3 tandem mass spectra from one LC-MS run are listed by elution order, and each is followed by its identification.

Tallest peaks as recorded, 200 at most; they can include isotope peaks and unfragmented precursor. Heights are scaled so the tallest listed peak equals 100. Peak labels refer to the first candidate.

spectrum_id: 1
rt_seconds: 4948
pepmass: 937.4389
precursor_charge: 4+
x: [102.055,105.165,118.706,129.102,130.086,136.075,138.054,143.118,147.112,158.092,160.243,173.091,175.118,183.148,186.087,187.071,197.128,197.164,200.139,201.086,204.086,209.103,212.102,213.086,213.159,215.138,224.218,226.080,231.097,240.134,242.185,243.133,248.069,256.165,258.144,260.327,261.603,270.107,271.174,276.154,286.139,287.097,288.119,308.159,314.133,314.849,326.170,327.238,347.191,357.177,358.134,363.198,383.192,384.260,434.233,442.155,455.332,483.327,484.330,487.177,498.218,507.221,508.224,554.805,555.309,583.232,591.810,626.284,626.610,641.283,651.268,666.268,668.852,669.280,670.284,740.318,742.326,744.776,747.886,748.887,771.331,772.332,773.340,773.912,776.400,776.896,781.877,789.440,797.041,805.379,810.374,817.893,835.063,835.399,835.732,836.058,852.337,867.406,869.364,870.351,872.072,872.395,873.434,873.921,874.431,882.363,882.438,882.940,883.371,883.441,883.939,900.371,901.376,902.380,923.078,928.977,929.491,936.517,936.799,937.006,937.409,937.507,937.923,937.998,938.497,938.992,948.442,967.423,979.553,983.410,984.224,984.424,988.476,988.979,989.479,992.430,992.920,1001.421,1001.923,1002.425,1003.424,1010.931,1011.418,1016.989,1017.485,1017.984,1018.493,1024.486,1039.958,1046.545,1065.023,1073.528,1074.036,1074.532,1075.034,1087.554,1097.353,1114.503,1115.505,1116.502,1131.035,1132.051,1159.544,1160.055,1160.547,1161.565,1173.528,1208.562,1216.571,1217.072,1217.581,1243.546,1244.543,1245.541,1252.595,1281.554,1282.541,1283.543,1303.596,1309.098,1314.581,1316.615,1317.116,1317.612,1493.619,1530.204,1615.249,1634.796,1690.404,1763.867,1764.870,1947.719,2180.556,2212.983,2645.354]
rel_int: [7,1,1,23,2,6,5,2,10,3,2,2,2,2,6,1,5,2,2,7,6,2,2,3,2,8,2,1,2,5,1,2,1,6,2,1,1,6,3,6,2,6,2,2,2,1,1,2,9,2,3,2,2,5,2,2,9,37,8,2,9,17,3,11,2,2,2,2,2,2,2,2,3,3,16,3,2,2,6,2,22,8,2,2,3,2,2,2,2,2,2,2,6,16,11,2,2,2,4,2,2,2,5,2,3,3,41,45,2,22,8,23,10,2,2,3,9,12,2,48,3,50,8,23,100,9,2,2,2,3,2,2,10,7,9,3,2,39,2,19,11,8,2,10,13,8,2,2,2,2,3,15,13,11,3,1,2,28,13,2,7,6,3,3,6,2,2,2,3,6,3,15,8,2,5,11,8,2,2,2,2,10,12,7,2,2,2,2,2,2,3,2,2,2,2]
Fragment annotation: 147.112 [y1] | 276.154 [y2] | 347.191 [y3] | 507.221 [y4] | 670.284 [y5] | 771.331 [y6] | 900.371 [y7] | 1001.421 [y8] | 1114.503 [y9] | 1243.546 [y10] | 1314.581 [y11] | 200.139 [b2] | 271.174 [b3] | 384.260 [b4] | 483.327 [b5] | 554.805 [b10^2] | 668.852 [b12^2] | 747.886 [b14^2] | 776.400 [b15^2] | 1763.867 [b17] | 882.438 [b17^2] | 988.476 [b19^2] | 1016.989 [b20^2] | 1073.528 [b21^2] | 1131.035 [b22^2] | 1159.544 [b23^2] | 1216.571 [b24^2] | 835.063 [b25^3] | 1316.615 [b26^2] | 129.102 [y1-18] | 130.086 [y1-17] | 258.144 [y2-18] | 882.363 [y7-18] | 983.410 [y8-18] | 873.434 [b17-18^2] | 873.921 [b17-17^2] | 1065.023 [b21-17^2] | 1530.204 [b30-17^2] | 455.332 [a5] | 158.092 [internal NA-28] | 173.091 [internal AE-28] | 186.087 [internal NA] | 197.128 [internal VP] | 201.086 [internal AE] | 212.102 [internal PN] | 213.086 [internal PD] | 213.159 [internal LV] | 215.138 [internal LT] | 231.097 [internal TE] | 243.133 [internal EL] | 256.165 [internal AAL] | 270.107 [internal GPD] | 286.139 [internal DGL] | 287.097 [internal DGN] | 358.134 [internal DGNA] | 383.192 [internal PDGL] | 498.218 [internal PDGLD] | 626.284 [internal PNEER] | 102.055 [immonium E] | 136.075 [immonium Y] | 484.330 [b5 iso1] | 508.224 [y4 iso1] | 555.309 [b10^2 iso1] | 772.332 [y6 iso1] | 773.340 [y6 iso2] | 776.896 [b15^2 iso1] | 835.399 [b25^3 iso1] | 835.732 [b25^3 iso2] | 882.940 [b17^2 iso1] | 883.371 [y7-18 iso1] | 883.441 [b17^2 iso2] | 883.939 [b17^2 iso3] | 901.376 [y7 iso1] | 902.380 [y7 iso2] | 988.979 [b19^2 iso1] | 989.479 [b19^2 iso2] | 1002.425 [y8 iso1] | 1003.424 [y8 iso2] | 1017.485 [b20^2 iso1] | 1017.984 [b20^2 iso2] | 1018.493 [b20^2 iso3] | 1074.036 [b21^2 iso1] | 1074.532 [b21^2 iso2] | 1075.034 [b21^2 iso3] | 1115.505 [y9 iso1] | 1116.502 [y9 iso2] | 1160.055 [b23^2 iso1] | 1160.547 [b23^2 iso2] | 1217.072 [b24^2 iso1] | 1217.581 [b24^2 iso2] | 1244.543 [y10 iso1] | 1245.541 [y10 iso2] | 1317.116 [b26^2 iso1] | 1317.612 [b26^2 iso2] | 1764.870 [b17 iso1]
Top candidate: KAALVPNEERPMGTGPDPDGLDGNAELTETYC[+57.0215]AEK picked at isotope +1
Match confidence: 90%
Explained intensity: 63%
Backbone bonds with an ion: 25 of 34
Source protein: Fibroblast growth factor-binding protein 3 (FGFBP3, Q8TAT2)

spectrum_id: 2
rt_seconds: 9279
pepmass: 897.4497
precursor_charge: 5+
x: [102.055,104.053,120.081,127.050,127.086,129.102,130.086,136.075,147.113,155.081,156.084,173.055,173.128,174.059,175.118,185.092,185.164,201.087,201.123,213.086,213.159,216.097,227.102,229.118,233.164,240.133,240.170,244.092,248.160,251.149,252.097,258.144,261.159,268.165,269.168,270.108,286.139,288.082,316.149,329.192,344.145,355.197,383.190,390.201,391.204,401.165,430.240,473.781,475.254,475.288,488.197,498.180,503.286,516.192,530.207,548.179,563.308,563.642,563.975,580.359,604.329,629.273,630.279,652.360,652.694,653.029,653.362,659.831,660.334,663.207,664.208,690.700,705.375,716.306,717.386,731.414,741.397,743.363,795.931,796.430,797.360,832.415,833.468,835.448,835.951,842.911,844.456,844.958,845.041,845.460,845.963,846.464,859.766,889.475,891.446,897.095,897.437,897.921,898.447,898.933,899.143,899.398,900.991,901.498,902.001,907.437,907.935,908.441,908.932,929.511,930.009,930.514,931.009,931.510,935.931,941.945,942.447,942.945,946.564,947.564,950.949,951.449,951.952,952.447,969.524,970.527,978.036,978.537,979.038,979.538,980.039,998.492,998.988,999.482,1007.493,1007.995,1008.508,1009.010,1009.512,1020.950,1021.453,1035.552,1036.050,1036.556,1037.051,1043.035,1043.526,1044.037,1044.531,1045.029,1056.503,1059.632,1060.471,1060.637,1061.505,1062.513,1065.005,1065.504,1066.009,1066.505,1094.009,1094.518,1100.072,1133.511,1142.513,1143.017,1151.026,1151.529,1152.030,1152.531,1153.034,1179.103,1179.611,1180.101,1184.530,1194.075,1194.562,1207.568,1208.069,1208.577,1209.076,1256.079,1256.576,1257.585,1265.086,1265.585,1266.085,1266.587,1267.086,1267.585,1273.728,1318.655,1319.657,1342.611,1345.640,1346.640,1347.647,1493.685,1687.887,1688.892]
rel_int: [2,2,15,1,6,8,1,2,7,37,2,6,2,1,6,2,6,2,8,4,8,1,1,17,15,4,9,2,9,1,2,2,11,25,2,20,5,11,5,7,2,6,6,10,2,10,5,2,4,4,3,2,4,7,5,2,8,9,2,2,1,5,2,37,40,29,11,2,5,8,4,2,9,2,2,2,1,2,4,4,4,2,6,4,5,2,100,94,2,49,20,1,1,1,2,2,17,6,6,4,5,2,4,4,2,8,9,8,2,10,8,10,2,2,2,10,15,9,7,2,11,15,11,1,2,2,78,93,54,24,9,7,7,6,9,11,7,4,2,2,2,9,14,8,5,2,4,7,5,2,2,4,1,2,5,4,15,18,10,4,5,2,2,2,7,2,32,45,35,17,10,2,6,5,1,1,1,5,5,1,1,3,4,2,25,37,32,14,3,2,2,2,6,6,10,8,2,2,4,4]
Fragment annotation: 147.113 [y1] | 248.160 [y2] | 475.288 [y4] | 604.329 [y5] | 705.375 [y6] | 833.468 [y7] | 946.564 [y8] | 473.781 [y8^2] | 1059.632 [y9] | 1273.728 [y11] | 795.931 [y14^2] | 844.456 [y15^2] | 563.308 [y15^3] | 900.991 [y16^2] | 929.511 [y17^2] | 978.036 [y18^2] | 652.360 [y18^3] | 1035.552 [y19^2] | 690.700 [y19^3] | 261.159 [b2] | 390.201 [b3] | 503.286 [b4] | 1061.505 [b9] | 1345.640 [b11] | 842.911 [b14^2] | 907.437 [b15^2] | 950.949 [b16^2] | 1007.493 [b17^2] | 1065.005 [b18^2] | 1151.026 [b20^2] | 1207.568 [b21^2] | 1265.086 [b22^2] | 129.102 [y1-18] | 130.086 [y1-17] | 835.448 [y15-18^2] | 835.951 [y15-17^2] | 969.524 [y18-17^2] | 941.945 [b16-18^2] | 998.492 [b17-18^2] | 1142.513 [b20-17^2] | 1256.079 [b22-18^2] | 233.164 [a2] | 127.086 [internal PG-28] | 155.081 [internal PG] | 173.055 [internal DG] | 173.128 [internal SL-28] | 185.092 [internal PS] | 185.164 [internal VI-28] | 201.123 [internal SL] | 213.086 [internal DP] | 213.159 [internal VI] | 227.102 [internal PE] | 229.118 [internal LD] | 240.133 [internal KE-18] | 258.144 [internal KE] | 268.165 [internal PGL] | 270.108 [internal DPG] | 286.139 [internal LDG] | 288.082 [internal DGD] | 316.149 [internal SLD] | 344.145 [internal DLD] | 355.197 [internal GLPS] | 383.190 [internal LDPG] | 401.165 [internal LDGD] | 530.207 [internal PSTED] | 629.273 [internal PSTEDV] | 102.055 [immonium E] | 120.081 [immonium F] | 156.084 [internal PG iso1] | 174.059 [internal DG iso1] | 269.168 [internal PGL iso1] | 391.204 [b3 iso1] | 563.642 [y15^3 iso1] | 563.975 [y15^3 iso2] | 630.279 [internal PSTEDV iso1] | 652.694 [y18^3 iso1] | 653.029 [y18^3 iso2] | 653.362 [y18^3 iso3] | 796.430 [y14^2 iso1] | 844.958 [y15^2 iso1] | 845.460 [y15^2 iso2] | 845.963 [y15^2 iso3] | 901.498 [y16^2 iso1] | 902.001 [y16^2 iso2] | 907.935 [b15^2 iso1] | 908.441 [b15^2 iso2] | 930.009 [y17^2 iso1] | 930.514 [y17^2 iso2] | 931.009 [y17^2 iso3] | 942.447 [b16-18^2 iso1] | 942.945 [b16-18^2 iso2] | 947.564 [y8 iso1] | 951.449 [b16^2 iso1] | 951.952 [b16^2 iso2] | 952.447 [b16^2 iso3] | 978.537 [y18^2 iso1] | 979.038 [y18^2 iso2] | 979.538 [y18^2 iso3] | 998.988 [b17-18^2 iso1] | 999.482 [b17-18^2 iso2] | 1007.995 [b17^2 iso1] | 1036.050 [y19^2 iso1] | 1036.556 [y19^2 iso2] | 1037.051 [y19^2 iso3] | 1060.637 [y9 iso1] | 1062.513 [b9 iso1] | 1065.504 [b18^2 iso1] | 1066.009 [b18^2 iso2] | 1066.505 [b18^2 iso3] | 1143.017 [b20-17^2 iso1] | 1151.529 [b20^2 iso1] | 1152.030 [b20^2 iso2] | 1152.531 [b20^2 iso3] | 1208.069 [b21^2 iso1] | 1208.577 [b21^2 iso2] | 1209.076 [b21^2 iso3] | 1256.576 [b22-18^2 iso1] | 1265.585 [b22^2 iso1] | 1266.085 [b22^2 iso2] | 1266.587 [b22^2 iso3] | 1346.640 [b11 iso1] | 1347.647 [b11 iso2]
Top candidate: FLELGKEEDFHPELESLDGDLDPGLPSTEDVILKTEQVTK
Match confidence: 99%
Precursor mass error: -2.1 ppm
Explained intensity: 85%
Backbone bonds with an ion: 26 of 39
Source protein: ARF GTPase-activating protein GIT1 (GIT1, Q9Y2X7)

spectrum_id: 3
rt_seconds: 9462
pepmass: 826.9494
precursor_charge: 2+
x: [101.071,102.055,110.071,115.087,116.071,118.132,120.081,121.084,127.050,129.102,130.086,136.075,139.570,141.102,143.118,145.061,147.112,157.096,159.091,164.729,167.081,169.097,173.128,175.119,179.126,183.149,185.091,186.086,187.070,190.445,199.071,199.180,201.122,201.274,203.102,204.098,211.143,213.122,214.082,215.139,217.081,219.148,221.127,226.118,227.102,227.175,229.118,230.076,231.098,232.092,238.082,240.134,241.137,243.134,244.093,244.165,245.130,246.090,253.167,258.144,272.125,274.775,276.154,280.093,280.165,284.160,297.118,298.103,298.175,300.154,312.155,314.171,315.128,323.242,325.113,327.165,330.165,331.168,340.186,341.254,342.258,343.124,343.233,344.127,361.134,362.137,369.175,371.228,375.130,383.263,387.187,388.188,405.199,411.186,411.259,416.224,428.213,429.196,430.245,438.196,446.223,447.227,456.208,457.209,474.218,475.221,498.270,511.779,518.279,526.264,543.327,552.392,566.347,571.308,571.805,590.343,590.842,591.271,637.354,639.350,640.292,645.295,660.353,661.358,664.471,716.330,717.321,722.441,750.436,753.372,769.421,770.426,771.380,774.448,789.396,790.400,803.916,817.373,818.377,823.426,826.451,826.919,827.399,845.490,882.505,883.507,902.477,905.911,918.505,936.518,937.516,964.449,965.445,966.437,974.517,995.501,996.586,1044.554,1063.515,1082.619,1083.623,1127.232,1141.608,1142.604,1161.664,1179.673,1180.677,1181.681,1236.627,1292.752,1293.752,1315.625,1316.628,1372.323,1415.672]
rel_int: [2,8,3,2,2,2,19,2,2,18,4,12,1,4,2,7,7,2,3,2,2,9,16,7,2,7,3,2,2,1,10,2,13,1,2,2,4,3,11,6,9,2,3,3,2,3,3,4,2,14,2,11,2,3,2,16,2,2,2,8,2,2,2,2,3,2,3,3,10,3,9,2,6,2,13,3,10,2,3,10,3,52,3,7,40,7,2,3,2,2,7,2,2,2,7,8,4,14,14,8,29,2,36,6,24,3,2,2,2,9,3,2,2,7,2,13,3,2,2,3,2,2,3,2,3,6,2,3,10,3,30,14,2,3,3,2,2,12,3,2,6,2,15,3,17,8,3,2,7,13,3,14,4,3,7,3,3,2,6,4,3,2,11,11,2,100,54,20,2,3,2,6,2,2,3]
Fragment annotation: 147.112 [y1] | 244.165 [y2] | 430.245 [y3] | 543.327 [y4] | 769.421 [y6] | 882.505 [y7] | 1082.619 [y9] | 1179.673 [y10] | 590.343 [y10^2] | 1292.752 [y11] | 145.061 [b2] | 232.092 [b3] | 361.134 [b4] | 474.218 [b5] | 771.380 [b8] | 129.102 [y1-18] | 130.086 [y1-17] | 1161.664 [y10-18] | 127.050 [b2-18] | 214.082 [b3-18] | 343.124 [b4-18] | 456.208 [b5-18] | 640.292 [b7-18] | 753.372 [b8-18] | 204.098 [a3] | 446.223 [a5] | 157.096 [internal PS-28] | 167.081 [internal PS-18] | 173.128 [internal SI-28] | 183.149 [internal LP-28] | 185.091 [internal PS] | 199.071 [internal SE-18] | 199.180 [internal IL-28] | 201.122 [internal SI] | 211.143 [internal LP] | 215.139 [internal EL-28] | 217.081 [internal SE] | 227.102 [internal PE] | 227.175 [internal IL] | 243.134 [internal EL] | 280.165 [internal LPS-18] | 298.175 [internal LPS] | 312.155 [internal SEL-18] | 330.165 [internal SEL] | 340.186 [internal ELP] | 387.187 [internal GSEL] | 411.259 [internal LPSI] | 526.264 [internal PEIW] | 637.354 [internal PSILPE] | 102.055 [immonium E] | 159.091 [immonium W] | 331.168 [internal SEL iso1] | 344.127 [b4-18 iso1] | 362.137 [b4 iso1] | 388.188 [internal GSEL iso1] | 447.227 [a5 iso1] | 457.209 [b5-18 iso1] | 475.221 [b5 iso1] | 590.842 [y10^2 iso1] | 770.426 [y6 iso1] | 883.507 [y7 iso1] | 1083.623 [y9 iso1] | 1180.677 [y10 iso1] | 1181.681 [y10 iso2] | 1293.752 [y11 iso1]
Top candidate: SGSELPSILPEIWPK
Match confidence: 99%
Precursor mass error: +1.3 ppm
Explained intensity: 62%
Backbone bonds with an ion: 11 of 14
Source protein: Sororin (CDCA5, Q96FF9)

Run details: Species of origin: Homo sapiens. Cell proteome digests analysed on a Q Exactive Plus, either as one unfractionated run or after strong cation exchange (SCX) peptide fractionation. Sample conditions: method: strong cation exchange fractionation; extract: strong cation exchange peptide fraction; fraction: SCX fraction 5. The digesting enzyme was trypsin. Fragmented by HCD.